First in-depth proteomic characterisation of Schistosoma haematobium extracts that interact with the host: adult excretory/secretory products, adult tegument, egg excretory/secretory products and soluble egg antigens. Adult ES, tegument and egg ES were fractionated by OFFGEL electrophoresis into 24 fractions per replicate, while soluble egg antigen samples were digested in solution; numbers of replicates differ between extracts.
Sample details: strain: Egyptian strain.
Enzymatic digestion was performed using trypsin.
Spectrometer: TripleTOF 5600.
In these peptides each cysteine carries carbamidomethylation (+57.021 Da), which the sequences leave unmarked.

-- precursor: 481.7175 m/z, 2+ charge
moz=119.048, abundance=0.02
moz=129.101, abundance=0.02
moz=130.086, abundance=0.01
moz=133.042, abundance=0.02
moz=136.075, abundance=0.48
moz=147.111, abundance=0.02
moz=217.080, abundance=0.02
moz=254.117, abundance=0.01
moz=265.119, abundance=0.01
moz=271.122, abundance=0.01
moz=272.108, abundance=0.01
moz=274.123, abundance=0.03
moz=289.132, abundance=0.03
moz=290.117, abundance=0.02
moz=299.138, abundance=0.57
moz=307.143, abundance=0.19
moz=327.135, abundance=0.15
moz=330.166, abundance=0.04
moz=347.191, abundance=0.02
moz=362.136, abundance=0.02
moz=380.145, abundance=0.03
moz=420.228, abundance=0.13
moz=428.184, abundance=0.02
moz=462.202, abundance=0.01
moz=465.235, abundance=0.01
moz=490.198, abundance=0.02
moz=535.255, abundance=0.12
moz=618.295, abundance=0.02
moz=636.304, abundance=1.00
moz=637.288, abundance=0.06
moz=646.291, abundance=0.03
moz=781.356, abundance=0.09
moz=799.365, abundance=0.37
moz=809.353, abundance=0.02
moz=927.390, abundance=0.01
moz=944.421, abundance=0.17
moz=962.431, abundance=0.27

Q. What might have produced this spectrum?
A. YYTDLCK, confident, 99%

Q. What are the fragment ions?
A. 129.10 = y1-18, 130.09 = y1-17, 133.04 = imm C(cam), 136.08 = imm Y, 147.11 = y1, 217.08 = int(TD), 265.12 = int(YT), 274.12 = int(LC), 289.13 = y2-18, 290.12 = y2-17, 299.14 = a2, 307.14 = y2, 327.14 = b2, 330.17 = int(TDL), 362.14 = int(YTD-18), 380.15 = int(YTD), 420.23 = y3, 428.18 = b3, 490.20 = int(TDLC), 535.26 = y4, 618.30 = y5-18, 636.30 = y5, 781.36 = y6-18, 799.37 = y6, 962.43 = p

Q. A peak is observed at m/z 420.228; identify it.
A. The peak at m/z 420.228 belongs to y3, i.e. the last 3 residues (LCK), charge 1+.

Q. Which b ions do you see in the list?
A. b2 and b3.

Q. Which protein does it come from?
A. Uncharacterized protein (MS3_00010182, A0A922S6P6), residues 101 to 107; the same sequence is also encoded elsewhere (other genes: 1).

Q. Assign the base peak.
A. m/z 636.304 is due to y5, that is, the last 5 residues (TDLCK), charge 1+.